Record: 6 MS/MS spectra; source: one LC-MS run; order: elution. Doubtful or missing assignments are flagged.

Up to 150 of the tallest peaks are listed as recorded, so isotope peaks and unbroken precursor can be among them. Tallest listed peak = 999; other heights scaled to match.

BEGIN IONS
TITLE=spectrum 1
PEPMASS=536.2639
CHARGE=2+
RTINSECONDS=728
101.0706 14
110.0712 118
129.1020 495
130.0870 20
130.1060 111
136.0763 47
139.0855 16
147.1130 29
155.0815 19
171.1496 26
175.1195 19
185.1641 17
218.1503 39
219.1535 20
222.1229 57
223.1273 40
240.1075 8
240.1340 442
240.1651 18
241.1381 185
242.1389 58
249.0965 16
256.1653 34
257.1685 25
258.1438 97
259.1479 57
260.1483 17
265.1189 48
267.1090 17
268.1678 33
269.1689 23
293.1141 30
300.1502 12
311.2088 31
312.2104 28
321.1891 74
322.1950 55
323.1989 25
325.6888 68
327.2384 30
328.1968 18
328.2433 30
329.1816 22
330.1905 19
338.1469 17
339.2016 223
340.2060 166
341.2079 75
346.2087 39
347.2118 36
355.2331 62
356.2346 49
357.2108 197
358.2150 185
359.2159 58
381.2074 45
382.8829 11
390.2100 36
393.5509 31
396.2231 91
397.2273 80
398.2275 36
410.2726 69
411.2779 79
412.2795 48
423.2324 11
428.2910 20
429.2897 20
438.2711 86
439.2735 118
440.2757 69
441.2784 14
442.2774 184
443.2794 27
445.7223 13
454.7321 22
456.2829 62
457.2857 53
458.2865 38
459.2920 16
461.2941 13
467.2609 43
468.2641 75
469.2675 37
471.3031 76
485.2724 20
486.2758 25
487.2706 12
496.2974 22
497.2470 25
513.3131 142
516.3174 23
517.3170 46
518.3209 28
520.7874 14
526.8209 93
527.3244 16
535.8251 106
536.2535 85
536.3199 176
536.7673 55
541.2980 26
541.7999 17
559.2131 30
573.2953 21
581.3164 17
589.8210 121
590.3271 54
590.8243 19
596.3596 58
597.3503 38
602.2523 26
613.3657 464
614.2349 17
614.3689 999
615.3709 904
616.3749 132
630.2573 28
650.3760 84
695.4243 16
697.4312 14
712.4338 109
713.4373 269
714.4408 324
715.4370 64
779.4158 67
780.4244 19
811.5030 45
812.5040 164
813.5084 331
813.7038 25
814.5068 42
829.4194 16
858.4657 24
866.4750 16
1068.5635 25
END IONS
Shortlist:
1) YEEHAPLGR (probable)
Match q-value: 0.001; Protein: Enoyl-[acyl-carrier-protein] reductase [NADH] (Amuc_1642, B2UM18); Species: Akkermansia muciniphila; Cleavage: one end was not made by the enzyme
Fragment annotation:
110.0712: imm(H)
136.0763: imm(Y)
175.1195: y1
265.1189: a2
293.1141: b2
325.6888: y6^2
328.1968: y3-NH3
381.2074: y7-H2O^2
390.2100: y7^2
442.2774: y4
443.2794: y4 M+1
445.7223: y8-H2O^2
454.7321: y8^2
496.2974: y5-NH3
513.3131: y5
559.2131: b4
630.2573: b5
650.3760: y6
779.4158: y7
780.4244: y7 M+1

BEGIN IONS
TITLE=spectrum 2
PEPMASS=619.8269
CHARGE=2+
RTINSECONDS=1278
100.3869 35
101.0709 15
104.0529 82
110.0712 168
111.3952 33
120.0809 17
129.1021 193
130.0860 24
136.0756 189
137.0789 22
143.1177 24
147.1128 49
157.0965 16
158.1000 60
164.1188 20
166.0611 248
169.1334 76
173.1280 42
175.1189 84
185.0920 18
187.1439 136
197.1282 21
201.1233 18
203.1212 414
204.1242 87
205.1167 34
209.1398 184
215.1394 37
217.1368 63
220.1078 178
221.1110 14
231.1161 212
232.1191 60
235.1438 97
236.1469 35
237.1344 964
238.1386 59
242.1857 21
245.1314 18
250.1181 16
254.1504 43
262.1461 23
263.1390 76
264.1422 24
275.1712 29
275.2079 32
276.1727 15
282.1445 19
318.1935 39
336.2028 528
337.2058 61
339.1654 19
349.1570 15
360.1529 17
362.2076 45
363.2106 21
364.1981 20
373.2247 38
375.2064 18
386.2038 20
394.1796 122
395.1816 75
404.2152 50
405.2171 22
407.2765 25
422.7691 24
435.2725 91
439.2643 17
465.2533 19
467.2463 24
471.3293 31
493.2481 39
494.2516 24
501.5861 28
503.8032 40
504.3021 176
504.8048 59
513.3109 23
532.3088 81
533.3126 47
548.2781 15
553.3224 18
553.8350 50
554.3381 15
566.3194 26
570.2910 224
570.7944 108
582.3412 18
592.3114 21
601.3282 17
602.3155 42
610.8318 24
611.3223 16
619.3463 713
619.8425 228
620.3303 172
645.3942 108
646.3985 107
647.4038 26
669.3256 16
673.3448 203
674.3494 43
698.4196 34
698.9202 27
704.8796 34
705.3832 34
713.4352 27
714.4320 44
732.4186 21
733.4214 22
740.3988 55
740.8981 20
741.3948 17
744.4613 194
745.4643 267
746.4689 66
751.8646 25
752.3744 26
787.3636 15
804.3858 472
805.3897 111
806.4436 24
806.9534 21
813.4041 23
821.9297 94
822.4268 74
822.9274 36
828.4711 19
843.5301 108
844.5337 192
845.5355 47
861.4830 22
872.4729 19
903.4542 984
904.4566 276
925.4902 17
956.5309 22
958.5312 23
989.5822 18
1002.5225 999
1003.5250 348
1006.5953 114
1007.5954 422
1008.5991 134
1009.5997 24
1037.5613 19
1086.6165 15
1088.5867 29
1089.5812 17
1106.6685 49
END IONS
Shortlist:
1) VHVVMCGGPALR (secure)
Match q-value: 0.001; Protein: Uncharacterized protein (Amuc_1267, B2URK7); Species: Akkermansia muciniphila; Cleavage: one end was not made by the enzyme
Fragment annotation:
104.0529: imm(M)
110.0712: imm(H)
175.1189: y1
203.1212: internal VM-CO
204.1242: internal VM-CO M+1
209.1398: a2
231.1161: internal VM
232.1191: internal VM M+1
237.1344: b2
238.1386: b2 M+1
318.1935: b3-H2O
336.2028: b3
337.2058: b3 M+1
394.1796: y8-NH3^2
407.2765: a4
435.2725: b4
439.2643: y4-NH3
467.2463: internal HVVM
493.2481: y10-NH3^2
513.3109: y5
570.2910: y11^2
570.7944: y11^2 M+1
669.3256: b6
673.3448: y7
674.3494: y7 M+1
787.3636: y8-NH3
804.3858: y8
805.3897: y8 M+1
903.4542: y9
904.4566: y9 M+1
1002.5225: y10
1003.5250: y10 M+1

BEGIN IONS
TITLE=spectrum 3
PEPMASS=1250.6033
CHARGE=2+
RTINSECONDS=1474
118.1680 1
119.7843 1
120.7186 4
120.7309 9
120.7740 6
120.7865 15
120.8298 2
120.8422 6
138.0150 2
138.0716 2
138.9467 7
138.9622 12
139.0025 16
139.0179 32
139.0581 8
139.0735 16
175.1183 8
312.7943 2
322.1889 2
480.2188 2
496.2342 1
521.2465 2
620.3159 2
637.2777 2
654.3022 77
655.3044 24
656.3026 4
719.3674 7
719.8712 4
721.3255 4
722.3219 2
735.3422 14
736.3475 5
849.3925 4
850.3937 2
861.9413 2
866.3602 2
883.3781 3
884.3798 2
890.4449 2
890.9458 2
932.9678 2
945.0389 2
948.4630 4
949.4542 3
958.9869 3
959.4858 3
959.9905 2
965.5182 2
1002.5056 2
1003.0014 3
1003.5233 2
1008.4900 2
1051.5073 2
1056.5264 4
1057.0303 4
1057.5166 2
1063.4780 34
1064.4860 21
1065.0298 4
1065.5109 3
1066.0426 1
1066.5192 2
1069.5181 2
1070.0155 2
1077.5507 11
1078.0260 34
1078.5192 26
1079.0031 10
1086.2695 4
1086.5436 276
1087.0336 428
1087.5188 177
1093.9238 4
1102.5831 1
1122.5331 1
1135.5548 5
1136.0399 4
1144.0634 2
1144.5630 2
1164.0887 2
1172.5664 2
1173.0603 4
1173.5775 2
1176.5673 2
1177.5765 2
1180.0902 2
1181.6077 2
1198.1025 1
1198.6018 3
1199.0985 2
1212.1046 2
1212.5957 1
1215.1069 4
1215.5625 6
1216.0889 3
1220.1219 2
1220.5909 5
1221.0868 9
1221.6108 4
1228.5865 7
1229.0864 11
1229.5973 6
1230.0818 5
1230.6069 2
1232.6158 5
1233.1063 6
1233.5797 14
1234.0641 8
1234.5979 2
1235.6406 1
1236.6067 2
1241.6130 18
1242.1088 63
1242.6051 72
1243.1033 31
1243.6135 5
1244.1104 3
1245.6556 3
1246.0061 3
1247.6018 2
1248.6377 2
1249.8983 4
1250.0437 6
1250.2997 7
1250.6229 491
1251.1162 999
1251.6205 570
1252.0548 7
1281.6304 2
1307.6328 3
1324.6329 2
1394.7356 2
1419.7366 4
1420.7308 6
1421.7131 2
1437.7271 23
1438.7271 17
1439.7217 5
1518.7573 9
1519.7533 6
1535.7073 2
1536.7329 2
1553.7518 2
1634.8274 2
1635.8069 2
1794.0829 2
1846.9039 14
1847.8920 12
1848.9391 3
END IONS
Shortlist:
1) AAADPASHQVDIALTRNDGTC[+71.0371]FR (outside chance)
Fragment annotation:
175.1183: y1
322.1889: y2
480.2188: internal HQVD
496.2342: y3
521.2465: internal PASHQ
620.3159: internal PASHQV
637.2777: y5-NH3
654.3022: y5
655.3044: y5 M+1
656.3026: y5 M+2
719.3674: y12^2
719.8712: y12^2 M+1
721.3255: b8
849.3925: b9
850.3937: b9 M+1
883.3781: y7
884.3798: y7 M+1
890.4449: y15^2
890.9458: y15^2 M+1
948.4630: b10
1063.4780: b11
1064.4860: b11 M+1
1078.0260: y19-NH3^2
1078.5192: y19-NH3^2 M+1
1086.5436: y19^2
1176.5673: b12
1177.5765: b12 M+1
1247.6018: b13
1324.6329: y11
1437.7271: y12
1438.7271: y12 M+1
1439.7217: y12 M+2
1846.9039: b18
1847.8920: b18 M+1

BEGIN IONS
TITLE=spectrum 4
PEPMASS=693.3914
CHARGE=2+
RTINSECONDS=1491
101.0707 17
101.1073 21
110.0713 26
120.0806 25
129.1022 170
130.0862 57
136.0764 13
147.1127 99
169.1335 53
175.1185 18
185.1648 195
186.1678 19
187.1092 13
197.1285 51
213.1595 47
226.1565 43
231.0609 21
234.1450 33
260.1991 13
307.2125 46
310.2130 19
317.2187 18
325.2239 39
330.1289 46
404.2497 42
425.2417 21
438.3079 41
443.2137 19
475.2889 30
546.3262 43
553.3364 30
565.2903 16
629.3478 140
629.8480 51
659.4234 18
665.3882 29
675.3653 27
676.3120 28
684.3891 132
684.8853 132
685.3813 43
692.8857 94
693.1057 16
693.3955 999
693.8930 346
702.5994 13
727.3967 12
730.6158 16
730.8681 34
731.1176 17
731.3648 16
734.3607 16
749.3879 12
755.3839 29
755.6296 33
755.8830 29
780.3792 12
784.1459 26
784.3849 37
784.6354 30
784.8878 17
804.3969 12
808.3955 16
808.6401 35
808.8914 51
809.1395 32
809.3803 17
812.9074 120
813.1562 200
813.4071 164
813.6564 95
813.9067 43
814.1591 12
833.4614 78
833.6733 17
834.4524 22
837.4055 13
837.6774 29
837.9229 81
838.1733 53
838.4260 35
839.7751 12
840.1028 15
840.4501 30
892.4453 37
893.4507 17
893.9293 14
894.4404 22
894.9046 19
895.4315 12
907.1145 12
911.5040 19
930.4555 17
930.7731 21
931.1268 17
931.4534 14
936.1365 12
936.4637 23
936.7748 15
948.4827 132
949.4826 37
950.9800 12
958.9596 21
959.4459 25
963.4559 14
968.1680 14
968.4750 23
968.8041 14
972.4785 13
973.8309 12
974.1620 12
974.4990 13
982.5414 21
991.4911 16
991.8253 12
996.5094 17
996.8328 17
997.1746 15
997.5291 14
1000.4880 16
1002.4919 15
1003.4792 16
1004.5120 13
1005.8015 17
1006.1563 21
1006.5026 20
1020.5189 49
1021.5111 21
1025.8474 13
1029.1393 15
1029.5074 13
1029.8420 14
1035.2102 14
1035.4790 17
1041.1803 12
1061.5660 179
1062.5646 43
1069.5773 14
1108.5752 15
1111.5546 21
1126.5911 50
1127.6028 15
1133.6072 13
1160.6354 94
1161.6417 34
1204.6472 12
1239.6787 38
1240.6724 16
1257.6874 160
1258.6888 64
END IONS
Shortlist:
1) KPVLDC[+71.0371]IAASGLK (favoured)
Fragment annotation:
101.1073: a1
129.1022: y1-H2O
130.0862: y1-NH3
147.1127: y1
226.1565: b2
260.1991: y2
307.2125: b3-H2O
310.2130: internal PVL
317.2187: y3
325.2239: b3
404.2497: y4
425.2417: internal PVLD
438.3079: b4
475.2889: y5
546.3262: y6
553.3364: b5
629.3478: y12^2
629.8480: y12^2 M+1
684.3891: p-H2O^2
684.8853: p-H2O^2 M+1
685.3813: p-H2O^2 M+2
693.3955: p^2
693.8930: p^2 M+1
833.4614: y8
911.5040: b8
948.4827: y9
949.4826: y9 M+1
982.5414: b9
1061.5660: y10
1062.5646: y10 M+1
1069.5773: b10
1108.5752: b11-H2O
1126.5911: b11
1127.6028: b11 M+1
1160.6354: y11
1161.6417: y11 M+1
1239.6787: b12
1240.6724: b12 M+1
1257.6874: y12
1258.6888: y12 M+1

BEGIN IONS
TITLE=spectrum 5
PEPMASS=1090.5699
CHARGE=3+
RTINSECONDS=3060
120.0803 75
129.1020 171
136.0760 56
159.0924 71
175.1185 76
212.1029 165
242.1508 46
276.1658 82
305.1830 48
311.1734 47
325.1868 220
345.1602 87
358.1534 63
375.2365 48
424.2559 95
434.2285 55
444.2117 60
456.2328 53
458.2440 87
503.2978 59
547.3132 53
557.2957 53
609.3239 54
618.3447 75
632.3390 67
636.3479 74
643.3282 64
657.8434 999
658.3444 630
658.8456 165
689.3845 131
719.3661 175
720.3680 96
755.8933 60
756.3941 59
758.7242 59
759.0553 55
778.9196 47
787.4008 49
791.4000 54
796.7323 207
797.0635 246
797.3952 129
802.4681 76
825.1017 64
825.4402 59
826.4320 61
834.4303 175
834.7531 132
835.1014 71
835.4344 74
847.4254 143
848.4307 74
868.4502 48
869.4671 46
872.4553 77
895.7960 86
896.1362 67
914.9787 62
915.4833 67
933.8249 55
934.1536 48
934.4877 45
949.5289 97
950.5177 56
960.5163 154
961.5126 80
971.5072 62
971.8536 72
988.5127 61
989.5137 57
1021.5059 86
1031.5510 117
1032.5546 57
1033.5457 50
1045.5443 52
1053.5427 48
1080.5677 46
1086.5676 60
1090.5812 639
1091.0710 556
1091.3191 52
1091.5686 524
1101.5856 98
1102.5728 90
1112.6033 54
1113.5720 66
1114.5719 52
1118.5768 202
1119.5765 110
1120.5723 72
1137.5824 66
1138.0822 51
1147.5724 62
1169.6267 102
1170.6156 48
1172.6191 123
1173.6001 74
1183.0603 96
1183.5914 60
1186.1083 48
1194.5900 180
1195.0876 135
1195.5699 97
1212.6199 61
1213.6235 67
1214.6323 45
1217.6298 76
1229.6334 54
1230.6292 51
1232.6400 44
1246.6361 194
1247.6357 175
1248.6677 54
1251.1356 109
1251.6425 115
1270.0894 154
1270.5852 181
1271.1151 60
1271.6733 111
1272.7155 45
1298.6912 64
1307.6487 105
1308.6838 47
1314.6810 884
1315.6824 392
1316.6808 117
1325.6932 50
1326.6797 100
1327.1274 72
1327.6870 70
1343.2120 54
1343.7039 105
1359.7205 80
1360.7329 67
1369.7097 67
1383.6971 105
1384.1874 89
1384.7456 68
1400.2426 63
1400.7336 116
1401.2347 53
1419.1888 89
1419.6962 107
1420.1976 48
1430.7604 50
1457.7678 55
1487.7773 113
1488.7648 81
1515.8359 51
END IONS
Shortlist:
1) GACIIGQSGGPTAVINASALGAIQSALQSEQVTR picked at isotope +1 (probable)
2) GACIIGQSGGPTAVIN[+0.9840]ASALGAIQSALQSEQVTR (outside chance)
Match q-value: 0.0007; Protein: Pyrophosphate--fructose 6-phosphate 1-phosphotransferase (pfp, B2UM45); Species: Akkermansia muciniphila
Fragment annotation, assuming the first:
175.1185: y1
212.1029: internal GGP
242.1508: internal ALG
276.1658: y2
345.1602: b4
375.2365: y3
444.2117: internal SEQV
458.2440: b5
503.2978: y4
632.3390: y5
643.3282: b7
719.3661: y6
720.3680: y6 M+1
847.4254: y7
848.4307: y7 M+1
960.5163: y8
961.5126: y8 M+1
1031.5510: y9
1032.5546: y9 M+1
1118.5768: y10
1119.5765: y10 M+1
1120.5723: y10 M+2
1194.5900: b14-H2O
1195.5699: b14-NH3
1212.6199: b14
1213.6235: b14 M+1
1214.6323: b14 M+2
1229.6334: y11-NH3
1230.6292: y11-NH3 M+1
1232.6400: y25-H2O^2
1246.6361: y11
1247.6357: y11 M+1
1308.6838: b15-NH3
1325.6932: b15
1359.7205: y12
1360.7329: y12 M+1
1430.7604: y13
1487.7773: y14

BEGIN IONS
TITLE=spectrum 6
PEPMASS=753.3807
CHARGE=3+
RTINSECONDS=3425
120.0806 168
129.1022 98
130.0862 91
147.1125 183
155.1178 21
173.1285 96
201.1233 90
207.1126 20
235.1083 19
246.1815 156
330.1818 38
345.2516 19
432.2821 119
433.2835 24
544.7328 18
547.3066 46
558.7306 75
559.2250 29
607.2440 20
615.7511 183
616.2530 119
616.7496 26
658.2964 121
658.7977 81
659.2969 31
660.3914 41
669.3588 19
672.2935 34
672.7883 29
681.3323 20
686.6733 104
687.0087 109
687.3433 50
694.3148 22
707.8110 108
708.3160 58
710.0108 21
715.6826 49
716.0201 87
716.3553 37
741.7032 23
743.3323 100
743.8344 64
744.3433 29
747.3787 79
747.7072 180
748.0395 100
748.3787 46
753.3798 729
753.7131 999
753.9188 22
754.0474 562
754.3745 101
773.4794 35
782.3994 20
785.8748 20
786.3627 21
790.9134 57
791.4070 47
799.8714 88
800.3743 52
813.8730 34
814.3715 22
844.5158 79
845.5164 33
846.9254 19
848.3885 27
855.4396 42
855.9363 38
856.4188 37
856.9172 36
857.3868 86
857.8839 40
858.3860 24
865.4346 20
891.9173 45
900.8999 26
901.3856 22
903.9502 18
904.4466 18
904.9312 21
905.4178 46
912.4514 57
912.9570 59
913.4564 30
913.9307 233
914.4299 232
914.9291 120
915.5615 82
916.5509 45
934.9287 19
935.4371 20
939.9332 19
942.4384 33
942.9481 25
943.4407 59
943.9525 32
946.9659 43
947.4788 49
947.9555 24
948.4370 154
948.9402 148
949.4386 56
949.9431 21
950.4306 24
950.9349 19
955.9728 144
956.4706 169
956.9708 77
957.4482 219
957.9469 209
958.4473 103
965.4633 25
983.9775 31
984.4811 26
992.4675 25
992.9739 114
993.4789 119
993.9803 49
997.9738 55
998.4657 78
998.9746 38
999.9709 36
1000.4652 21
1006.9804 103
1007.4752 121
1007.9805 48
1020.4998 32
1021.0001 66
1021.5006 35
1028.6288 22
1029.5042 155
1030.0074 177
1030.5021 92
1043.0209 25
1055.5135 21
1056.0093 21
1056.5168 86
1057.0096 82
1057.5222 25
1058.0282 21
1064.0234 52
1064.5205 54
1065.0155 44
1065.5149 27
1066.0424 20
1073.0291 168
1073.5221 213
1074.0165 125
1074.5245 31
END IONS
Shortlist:
1) LSFSNESIAENIAALIDSVVK plus a calcium ion in place of two protons (+37.947 Da), site not determined (probable)
Protein: Large ribosomal subunit protein uL1 (rplA, B2UQY5); Species: Akkermansia muciniphila
Fragment annotation:
120.0806: imm(F)
129.1022: y1-H2O
130.0862: y1-NH3
147.1125: y1
173.1285: y3^2
201.1233: b2
207.1126: internal SF-CO
235.1083: internal SF
246.1815: y2
330.1818: b3-H2O
345.2516: y3
432.2821: y4
433.2835: y4 M+1
547.3066: y5
660.3914: y6
686.6733: y19^3
687.0087: y19^3 M+1
687.3433: y19^3 M+2
715.6826: y20^3
716.0201: y20^3 M+1
716.3553: y20^3 M+2
747.3787: p-H2O^3
747.7072: p-NH3^3
748.0395: p-NH3^3 M+1
748.3787: p-NH3^3 M+2
753.3798: p^3
753.7131: p^3 M+1
754.0474: p^3 M+2
773.4794: y7
782.3994: y15-NH3^2
790.9134: y15^2
844.5158: y8
845.5164: y8 M+1
846.9254: y16-NH3^2
855.4396: y16^2
855.9363: y16^2 M+1
912.4514: y17^2
912.9570: y17^2 M+1
913.4564: y17^2 M+2
915.5615: y9
946.9659: y18-H2O^2
955.9728: y18^2
956.4706: y18^2 M+1
956.9708: y18^2 M+2
1020.4998: y19-H2O^2
1021.0001: y19-NH3^2
1021.5006: y19-NH3^2 M+1
1028.6288: y10
1029.5042: y19^2
1030.0074: y19^2 M+1
1030.5021: y19^2 M+2
1064.0234: y20-H2O^2
1064.5205: y20-H2O^2 M+1
1065.0155: y20-H2O^2 M+2
1065.5149: y20-H2O^2 M+3
1073.0291: y20^2
1073.5221: y20^2 M+1
1074.0165: y20^2 M+2
1074.5245: y20^2 M+3

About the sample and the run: The origin of the sample is Akkermansia muciniphila ATCC BAA-835. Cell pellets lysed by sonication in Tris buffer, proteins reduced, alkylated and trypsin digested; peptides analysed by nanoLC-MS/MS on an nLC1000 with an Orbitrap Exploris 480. The digestion used trypsin. Precursors were fragmented using HCD; instrument: Orbitrap Exploris 480.